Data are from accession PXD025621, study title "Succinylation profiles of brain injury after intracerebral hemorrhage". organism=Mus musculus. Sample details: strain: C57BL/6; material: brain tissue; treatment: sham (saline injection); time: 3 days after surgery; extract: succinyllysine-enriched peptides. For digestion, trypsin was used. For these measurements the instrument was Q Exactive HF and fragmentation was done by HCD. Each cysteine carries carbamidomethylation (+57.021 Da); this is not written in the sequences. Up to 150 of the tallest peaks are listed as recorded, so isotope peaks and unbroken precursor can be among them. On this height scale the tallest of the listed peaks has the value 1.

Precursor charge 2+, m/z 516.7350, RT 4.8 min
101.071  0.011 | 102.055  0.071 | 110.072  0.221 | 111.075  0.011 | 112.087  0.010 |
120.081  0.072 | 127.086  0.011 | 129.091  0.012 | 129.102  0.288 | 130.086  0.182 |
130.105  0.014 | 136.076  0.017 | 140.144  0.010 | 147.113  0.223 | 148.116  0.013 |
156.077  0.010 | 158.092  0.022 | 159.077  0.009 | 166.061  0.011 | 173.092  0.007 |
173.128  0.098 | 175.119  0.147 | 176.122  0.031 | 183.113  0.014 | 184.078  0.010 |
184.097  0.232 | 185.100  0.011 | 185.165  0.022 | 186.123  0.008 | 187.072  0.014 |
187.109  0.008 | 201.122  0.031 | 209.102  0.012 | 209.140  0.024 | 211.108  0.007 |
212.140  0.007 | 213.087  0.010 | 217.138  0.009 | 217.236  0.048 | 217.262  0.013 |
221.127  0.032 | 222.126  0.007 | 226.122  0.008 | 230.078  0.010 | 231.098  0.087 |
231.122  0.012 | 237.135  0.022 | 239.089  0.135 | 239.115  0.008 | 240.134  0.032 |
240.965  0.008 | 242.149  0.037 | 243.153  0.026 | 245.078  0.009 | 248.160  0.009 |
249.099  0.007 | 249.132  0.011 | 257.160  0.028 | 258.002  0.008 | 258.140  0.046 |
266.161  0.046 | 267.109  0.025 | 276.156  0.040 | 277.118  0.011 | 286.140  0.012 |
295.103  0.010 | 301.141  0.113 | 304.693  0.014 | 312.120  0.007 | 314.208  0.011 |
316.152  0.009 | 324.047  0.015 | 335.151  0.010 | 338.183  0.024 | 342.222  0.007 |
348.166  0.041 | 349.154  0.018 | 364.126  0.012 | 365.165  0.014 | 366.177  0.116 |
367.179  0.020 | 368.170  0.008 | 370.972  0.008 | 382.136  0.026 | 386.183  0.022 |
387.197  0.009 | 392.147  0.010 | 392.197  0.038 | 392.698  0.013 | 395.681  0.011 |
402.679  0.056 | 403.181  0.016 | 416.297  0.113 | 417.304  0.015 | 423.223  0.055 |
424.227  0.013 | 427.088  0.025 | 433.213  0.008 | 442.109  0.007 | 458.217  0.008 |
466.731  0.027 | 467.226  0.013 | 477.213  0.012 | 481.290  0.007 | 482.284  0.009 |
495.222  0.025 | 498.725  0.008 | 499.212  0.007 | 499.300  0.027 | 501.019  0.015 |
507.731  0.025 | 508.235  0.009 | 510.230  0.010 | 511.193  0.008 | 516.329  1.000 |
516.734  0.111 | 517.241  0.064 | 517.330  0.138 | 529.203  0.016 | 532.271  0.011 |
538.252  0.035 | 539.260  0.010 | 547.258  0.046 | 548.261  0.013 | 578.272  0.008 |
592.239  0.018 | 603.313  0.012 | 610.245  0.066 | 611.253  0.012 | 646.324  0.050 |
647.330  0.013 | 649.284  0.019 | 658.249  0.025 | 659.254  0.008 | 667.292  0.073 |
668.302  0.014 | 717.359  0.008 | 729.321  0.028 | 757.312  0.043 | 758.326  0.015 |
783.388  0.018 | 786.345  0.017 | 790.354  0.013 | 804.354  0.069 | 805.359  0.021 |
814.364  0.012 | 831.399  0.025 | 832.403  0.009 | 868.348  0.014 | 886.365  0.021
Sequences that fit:
* K(succ)HEDFEK, probability 99%
Elemental formula: C45H65N11O17; Matched intensity: 39%; Bond coverage: 6 of 6; From protein: Spectrin alpha chain, non-erythrocytic 1 (Sptan1, P16546); Measured neutral mass: 1031.455 Da; Stretches of unproven order: none
Peak assignments: y1 147.113, y2 276.156, y3 423.223, y4 538.252, y5 667.292, y6 804.354, y6(2+) 402.679, b2 366.177, b3 495.222, b4 610.245, b5 757.312, b6 886.365, y1-H2O 129.102, y1-NH3 130.086, y5-H2O 649.284, y6-H2O 786.345, b2-H2O 348.166, b2-NH3 349.154, b3-H2O 477.213, b4-H2O 592.239, b6-H2O 868.348, a1 201.122, a2 338.183, a3 467.226, a5 729.321, precursor-H2O(2+) 507.731, precursor(2+) 516.734, int. HED-H2O 364.126, int. HED 382.136, int. EDF 392.147, int. HEDF 529.203, immonium E 102.055, immonium H 110.072, immonium F 120.081, immonium H+i 111.075, y1-H2O+i 130.105, y1+i 148.116, b2+i 367.179, y6(2+)+i 403.181, y3+i 424.227, precursor-H2O(2+)+i 508.235, precursor(2+)+i 517.241, y4+i 539.260, b4+i 611.253, y6+i 805.359